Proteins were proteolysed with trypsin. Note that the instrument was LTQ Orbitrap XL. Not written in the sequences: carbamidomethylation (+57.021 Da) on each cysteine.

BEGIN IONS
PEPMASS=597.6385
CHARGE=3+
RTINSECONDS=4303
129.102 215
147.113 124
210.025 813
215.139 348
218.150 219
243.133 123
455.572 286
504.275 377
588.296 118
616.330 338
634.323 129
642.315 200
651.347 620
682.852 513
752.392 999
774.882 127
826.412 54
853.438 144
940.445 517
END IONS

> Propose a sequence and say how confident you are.
LEQRDPSNVTFSQAAK (0.99)

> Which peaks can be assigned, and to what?
752.39 y7
651.35 y6
940.45 b8
504.28 y5
215.14 a2
218.15 y2
129.10 y1-H2O
642.32 b5
634.32 y6-NH3
774.88 y14++
147.11 y1
243.13 b2
826.41 b7

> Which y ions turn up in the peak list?
y1, y2, y5, y6, y7 and y14.